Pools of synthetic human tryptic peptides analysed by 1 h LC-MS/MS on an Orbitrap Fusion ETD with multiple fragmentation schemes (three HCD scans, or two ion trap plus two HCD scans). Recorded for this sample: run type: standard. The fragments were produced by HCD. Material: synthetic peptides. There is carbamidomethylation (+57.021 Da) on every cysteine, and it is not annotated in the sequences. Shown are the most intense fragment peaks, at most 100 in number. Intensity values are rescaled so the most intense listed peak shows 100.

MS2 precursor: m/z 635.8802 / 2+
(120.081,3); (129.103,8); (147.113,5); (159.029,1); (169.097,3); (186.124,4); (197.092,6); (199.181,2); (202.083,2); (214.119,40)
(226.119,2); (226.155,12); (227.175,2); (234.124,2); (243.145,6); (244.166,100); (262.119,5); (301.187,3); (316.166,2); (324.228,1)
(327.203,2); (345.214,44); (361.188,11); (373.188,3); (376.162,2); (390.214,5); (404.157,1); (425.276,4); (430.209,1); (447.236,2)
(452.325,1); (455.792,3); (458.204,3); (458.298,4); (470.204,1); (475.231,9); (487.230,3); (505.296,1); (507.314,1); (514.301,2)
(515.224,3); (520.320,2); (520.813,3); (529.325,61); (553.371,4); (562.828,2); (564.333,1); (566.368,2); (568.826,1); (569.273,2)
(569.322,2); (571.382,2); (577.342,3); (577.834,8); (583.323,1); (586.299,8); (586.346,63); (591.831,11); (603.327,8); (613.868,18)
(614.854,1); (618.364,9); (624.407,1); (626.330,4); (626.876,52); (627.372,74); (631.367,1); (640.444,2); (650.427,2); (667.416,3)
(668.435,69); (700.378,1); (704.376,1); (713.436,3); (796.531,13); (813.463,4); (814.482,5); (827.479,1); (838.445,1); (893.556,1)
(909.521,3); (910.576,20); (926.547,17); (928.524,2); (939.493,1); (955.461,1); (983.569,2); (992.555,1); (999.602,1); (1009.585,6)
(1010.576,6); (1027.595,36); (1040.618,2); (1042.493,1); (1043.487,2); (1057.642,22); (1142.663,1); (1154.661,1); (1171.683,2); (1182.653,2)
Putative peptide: VNFNKPLITPK
ID confidence: 0.99
Molecular formula: C60H99N15O15; Calculated mass: 1269.7445 Da; Precursor error: +1.1 ppm; Explained intensity: 87%; Precursor neutral mass: 1269.746 Da; Residues the ladder does not order: none
Fragment annotation: 147.11 = y1, 244.17 = y2, 345.21 = y3, 458.30 = y4, 571.38 = y5, 668.44 = y6, 796.53 = y7, 910.58 = y8, 455.79 = y8^2+, 1057.64 = y9, 529.33 = y9^2+, 1171.68 = y10, 586.35 = y10^2+, 214.12 = b2, 361.19 = b3, 475.23 = b4, 603.33 = b5, 700.38 = b6, 813.46 = b7, 926.55 = b8, 1027.60 = b9, 514.30 = b9^2+, 562.83 = b10^2+, 129.10 = y1-H2O, 226.16 = y2-H2O, 327.20 = y3-H2O, 553.37 = y5-H2O, 650.43 = y6-H2O, 1040.62 = y9-NH3, 520.32 = y9-H2O^2+, 520.81 = y9-NH3^2+, 1154.66 = y10-NH3, 577.34 = y10-H2O^2+, 577.83 = y10-NH3^2+, 197.09 = b2-NH3, 458.20 = b4-NH3, 586.30 = b5-NH3, 909.52 = b8-NH3, 1009.59 = b9-H2O, 1010.58 = b9-NH3, 505.30 = b9-H2O^2+, 186.12 = a2, 447.24 = a4, 999.60 = a9, 626.88 = parent-H2O^2+, 627.37 = parent-NH3^2+, 199.18 = int(LI-CO), 227.18 = int(LI), 234.12 = int(NF-CO), 243.15 = int(NK), 262.12 = int(NF), 324.23 = int(PLI), 376.16 = int(NFN), 390.21 = int(FNK), 425.28 = int(PLIT), 452.33 = int(KPLI), 120.08 = Imm-F